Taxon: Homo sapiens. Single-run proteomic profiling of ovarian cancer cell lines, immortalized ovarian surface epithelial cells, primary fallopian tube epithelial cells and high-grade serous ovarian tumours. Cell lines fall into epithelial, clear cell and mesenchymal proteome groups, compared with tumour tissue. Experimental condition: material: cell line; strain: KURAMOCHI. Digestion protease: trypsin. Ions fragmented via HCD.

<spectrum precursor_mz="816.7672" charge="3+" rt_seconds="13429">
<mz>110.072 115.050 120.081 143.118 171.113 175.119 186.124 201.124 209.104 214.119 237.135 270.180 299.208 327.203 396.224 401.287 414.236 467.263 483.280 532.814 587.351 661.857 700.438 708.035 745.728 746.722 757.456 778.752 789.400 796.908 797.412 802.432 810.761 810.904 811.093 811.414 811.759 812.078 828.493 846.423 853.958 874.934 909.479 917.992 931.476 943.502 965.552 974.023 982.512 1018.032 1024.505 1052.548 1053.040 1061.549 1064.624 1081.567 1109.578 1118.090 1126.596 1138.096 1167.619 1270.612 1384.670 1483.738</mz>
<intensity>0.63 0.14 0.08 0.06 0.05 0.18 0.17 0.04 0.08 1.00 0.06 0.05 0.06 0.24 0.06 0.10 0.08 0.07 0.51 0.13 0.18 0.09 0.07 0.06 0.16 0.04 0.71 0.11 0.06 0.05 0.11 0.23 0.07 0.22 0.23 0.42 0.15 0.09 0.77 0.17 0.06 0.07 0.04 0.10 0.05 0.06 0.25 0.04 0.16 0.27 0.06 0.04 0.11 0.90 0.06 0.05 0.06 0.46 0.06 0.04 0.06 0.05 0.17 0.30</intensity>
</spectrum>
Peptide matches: {"(+43.01)-AVLSAEQLRDEEVHAGLGELLR": "99%"}
PTMs: carbamylation on the N-terminus | Molecular formula: C104H174N32O36 | Calculated monoisotopic mass: 2447.2769 Da | Mass error: +1.2 ppm | Intensity explained: 86% | Protein: Serpin H1 (SERPINH1, P50454) | Position in protein: 95-116 | Residues whose order the peaks leave open: L8-D10, G18-E19
Annotation:
175.12  y1
401.29  y3
587.35  y5
700.44  y6
757.46  y7
828.49  y8
965.55  y9
483.28  y9^2
1064.62  y10
532.81  y10^2
661.86  y12^2
853.96  y15^2
917.99  y16^2
982.51  y17^2
1018.03  y18^2
1061.55  y19^2
708.04  y19^3
1118.09  y20^2
745.73  y20^3
1167.62  y21^2
778.75  y21^3
115.05  b1
214.12  b2
327.20  b3
414.24  b4
1384.67  b12
1483.74  b13
810.90  b14^2
846.42  b15^2
874.93  b16^2
931.48  b17^2
1024.51  b19^2
909.48  y16-NH3^2
1052.55  y19-H2O^2
1053.04  y19-NH3^2
396.22  b4-H2O
467.26  b5-H2O
186.12  a2
299.21  a3
810.76  precursor-H2O^3
811.09  precursor-NH3^3
143.12  internal-GL-CO
171.11  internal-GL
201.12  internal-LS
209.10  internal-HA
237.14  internal-VH
110.07  imm. H